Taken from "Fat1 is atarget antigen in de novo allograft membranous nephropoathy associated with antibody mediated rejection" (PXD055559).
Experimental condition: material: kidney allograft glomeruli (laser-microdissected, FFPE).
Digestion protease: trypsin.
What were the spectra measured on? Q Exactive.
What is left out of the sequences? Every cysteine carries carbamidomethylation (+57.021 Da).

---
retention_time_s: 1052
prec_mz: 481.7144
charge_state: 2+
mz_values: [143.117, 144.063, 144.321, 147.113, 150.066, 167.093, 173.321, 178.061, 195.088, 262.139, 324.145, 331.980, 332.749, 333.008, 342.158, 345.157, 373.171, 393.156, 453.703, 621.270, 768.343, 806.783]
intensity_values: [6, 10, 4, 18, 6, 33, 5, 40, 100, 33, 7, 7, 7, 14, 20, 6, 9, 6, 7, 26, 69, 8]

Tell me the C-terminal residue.
Lysine (K)

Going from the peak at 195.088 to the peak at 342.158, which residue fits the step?
Taking the difference yields 147.070, in agreement with phenylalanine (F), residue mass 147.068.

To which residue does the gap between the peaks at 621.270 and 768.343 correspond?
The residue matching the gap of 147.073 is phenylalanine (F), residue mass 147.068.

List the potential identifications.
GHFTEEDK - 0.99

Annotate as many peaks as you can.
147.113: y1
262.139: y2
621.270: y5
768.343: y6
195.088: b2
342.158: b3
373.171: y3-18
324.145: b3-18
167.093: a2

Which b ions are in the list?
b2 and b3.

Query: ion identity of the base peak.
m/z 195.088 = b2; the first 2 residues (GH), charge 1+.

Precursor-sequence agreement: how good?
Expected m/z 481.7143; deviation +0.1 ppm.

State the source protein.
Hemoglobin subunit gamma-2 (HBG2, P69892), residues 2 to 9; number of other genes with the same peptide: 1.